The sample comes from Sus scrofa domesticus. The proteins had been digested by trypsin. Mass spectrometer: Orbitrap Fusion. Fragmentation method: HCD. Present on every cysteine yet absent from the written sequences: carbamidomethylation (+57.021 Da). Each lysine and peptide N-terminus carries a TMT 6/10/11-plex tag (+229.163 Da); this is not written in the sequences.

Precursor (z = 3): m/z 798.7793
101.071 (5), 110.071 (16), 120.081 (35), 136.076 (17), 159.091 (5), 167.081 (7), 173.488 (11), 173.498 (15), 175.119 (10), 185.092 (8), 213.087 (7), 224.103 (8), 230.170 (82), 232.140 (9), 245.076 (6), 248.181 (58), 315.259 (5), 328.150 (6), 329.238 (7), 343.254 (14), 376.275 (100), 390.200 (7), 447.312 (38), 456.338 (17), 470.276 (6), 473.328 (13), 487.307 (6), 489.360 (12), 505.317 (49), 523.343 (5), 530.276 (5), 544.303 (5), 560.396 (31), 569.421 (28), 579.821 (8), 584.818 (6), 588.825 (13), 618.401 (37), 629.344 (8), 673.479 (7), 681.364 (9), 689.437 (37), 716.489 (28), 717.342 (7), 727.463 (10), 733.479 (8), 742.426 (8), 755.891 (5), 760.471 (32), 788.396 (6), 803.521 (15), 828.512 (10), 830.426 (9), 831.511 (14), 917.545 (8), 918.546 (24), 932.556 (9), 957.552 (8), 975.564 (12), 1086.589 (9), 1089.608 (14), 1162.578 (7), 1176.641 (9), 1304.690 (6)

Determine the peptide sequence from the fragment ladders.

The uncharged mass of the precursor at m/z 798.7793 (3+) is 2393.316 Da.

y fragments, read from the C-terminus, starting with one water and one proton (19.018):
y1 376.275: +357.257 = K(+229.16)
y2 505.317: +129.042 = E
y3 618.401: +113.084 = L/I
y4 689.437: +71.036 = A
y5 760.471: +71.034 = A
y6 831.511: +71.040 = A
y7 932.556: +101.045 = T
Remainder from the last y ion to MH+: 1461.77 = an unresolved gap

b series, read from the N-terminus, starting from a proton (1.007):
b1 343.254: +342.247 = L/I with the terminal +229.16
b2 456.338: +113.084 = L/I
b3 569.421: +113.083 = L/I
b4 716.489: +147.068 = F
b5 803.521: +87.032 = S
b6 918.546: +115.025 = D
b7 975.564: +57.018 = G
b8 1089.608: +114.044 = N
b9 1176.641: +87.033 = S
b10 1304.690: +128.049 = Q

b 1304.690 plus y 932.556 differs from the neutral mass plus two protons by 158.08 = a gap consistent with A + S, or G + T

So far the sequence reads LLLFSDGNSQ[158.08]TAAALEK, with masses in place of the unread parts. Read L as L or I.

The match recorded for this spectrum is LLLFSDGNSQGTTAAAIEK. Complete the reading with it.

The gap of 158.08 is GT, calculated 158.069.
Whole peptide: calculated 2393.321 Da, measured 2393.316.

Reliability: secure, 99%
Identified fragments:
376.275 y1+
505.317 y2+
618.401 y3+
689.437 y4+
760.471 y5+
831.511 y6+
932.556 y7+
343.254 b1+
456.338 b2+
569.421 b3+
716.489 b4+
803.521 b5+
918.546 b6+
975.564 b7+
1089.608 b8+
1176.641 b9+
1304.690 b10+
487.307 y2-H2O+
957.552 b7-H2O+
315.259 a1+
101.071 immonium Q
120.081 immonium F
230.170 intact tag